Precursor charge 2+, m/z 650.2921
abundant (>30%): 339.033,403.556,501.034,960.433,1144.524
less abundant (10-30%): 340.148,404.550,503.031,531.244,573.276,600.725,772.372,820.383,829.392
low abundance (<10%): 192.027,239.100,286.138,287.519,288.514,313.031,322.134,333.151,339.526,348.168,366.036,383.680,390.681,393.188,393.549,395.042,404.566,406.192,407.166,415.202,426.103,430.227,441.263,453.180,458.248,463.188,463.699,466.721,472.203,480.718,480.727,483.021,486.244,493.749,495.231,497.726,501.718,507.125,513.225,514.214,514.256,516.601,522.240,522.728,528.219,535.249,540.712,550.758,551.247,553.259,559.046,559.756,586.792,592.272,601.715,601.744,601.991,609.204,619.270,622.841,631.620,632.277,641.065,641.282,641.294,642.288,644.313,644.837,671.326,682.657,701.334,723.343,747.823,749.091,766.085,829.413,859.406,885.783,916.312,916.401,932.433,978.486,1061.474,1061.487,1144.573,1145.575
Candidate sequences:
1. SNRGASQAGMTGY (99%)
Formula: C51H82N18O20S
Theoretical neutral mass: 1298.5673 Da
Bond coverage: 9 of 12
Protein: Transgelin (Tagln, P37804)
Residues: 181-193
Taxon: Mus musculus
Observed mass: 1298.570 Da
Residues the ladder does not order: S1-G4
Labelled peaks: 239.100 [y2] | 322.134 [y3-H2O] | 340.148 [y3] | 406.192 [b9-H2O^2] | 415.202 [b4] | 453.180 [y4-H2O] | 458.248 [a5] | 472.203 [b10-NH3^2] | 480.718 [b10^2] | 486.244 [b5] | 522.240 [b11-H2O^2] | 522.728 [b11-NH3^2] | 528.219 [y5] | 531.244 [b11^2] | 550.758 [b12-H2O^2] | 551.247 [b12-NH3^2] | 559.756 [b12^2] | 573.276 [b6] | 641.282 [prec-H2O^2] | 701.334 [b7] | 772.372 [b8] | 829.392 [b9] | 932.433 [a10] | 960.433 [b10] | 1061.474 [b11]

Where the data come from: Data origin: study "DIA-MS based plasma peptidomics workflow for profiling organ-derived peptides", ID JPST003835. Source species: Mus musculus. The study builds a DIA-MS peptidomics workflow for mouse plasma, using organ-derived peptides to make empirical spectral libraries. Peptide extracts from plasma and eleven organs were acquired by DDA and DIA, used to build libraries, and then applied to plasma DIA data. Experimental condition: material: kidney; extract: endogenous peptide extract. Which protease was used? None; the peptides were measured undigested. MS used: timsTOF HT.